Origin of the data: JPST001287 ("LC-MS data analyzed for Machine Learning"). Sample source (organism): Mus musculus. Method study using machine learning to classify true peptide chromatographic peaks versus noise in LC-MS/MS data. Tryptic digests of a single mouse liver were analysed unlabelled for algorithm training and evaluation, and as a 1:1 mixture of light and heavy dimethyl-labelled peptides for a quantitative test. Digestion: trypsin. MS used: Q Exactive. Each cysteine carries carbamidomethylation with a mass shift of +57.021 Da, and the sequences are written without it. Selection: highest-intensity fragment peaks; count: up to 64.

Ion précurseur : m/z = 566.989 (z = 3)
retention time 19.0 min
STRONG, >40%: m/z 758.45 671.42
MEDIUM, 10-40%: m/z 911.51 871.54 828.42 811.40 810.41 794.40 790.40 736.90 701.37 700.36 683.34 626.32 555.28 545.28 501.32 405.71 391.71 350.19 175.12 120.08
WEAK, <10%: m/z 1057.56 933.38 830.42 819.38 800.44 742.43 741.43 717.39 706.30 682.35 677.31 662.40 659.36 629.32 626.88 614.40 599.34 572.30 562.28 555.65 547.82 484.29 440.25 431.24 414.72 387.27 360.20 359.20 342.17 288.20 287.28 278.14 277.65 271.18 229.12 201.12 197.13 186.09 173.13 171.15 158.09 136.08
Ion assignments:
* 175.12 = y1
* 288.20 = y2
* 387.27 = y3
* 501.32 = y4
* 614.40 = y5
* 671.42 = y6
* 758.45 = y7
* 871.54 = y8
* 572.30 = b5
* 700.36 = b7
* 828.42 = b8
* 414.72 = b8²⁺
* 158.09 = y1-NH3
* 271.18 = y2-NH3
* 484.29 = y4-NH3
* 741.43 = y7-NH3
* 440.25 = b4-NH3
* 555.28 = b5-NH3
* 277.65 = b5-H2O²⁺
* 278.14 = b5-NH3²⁺
* 626.32 = b6-NH3
* 682.35 = b7-H2O
* 683.34 = b7-NH3
* 342.17 = b7-NH3²⁺
* 810.41 = b8-H2O
* 811.40 = b8-NH3
* 405.71 = b8-H2O²⁺
* 173.13 = internal IS-CO
* 186.09 = internal GQ
* 201.12 = internal IS
Proposed peptide: QATK[+28.0313]DAGQISGLNVLR (0.85) / another sequence or form (0.15)
PTMs: dimethylation on K4
Molecular formula: C72H127N23O24
Calculated mass: 1697.9424 Da
Intensity explained: 64%
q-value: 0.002
Order not fixed by the main ion series: Q1-D5, A6-G7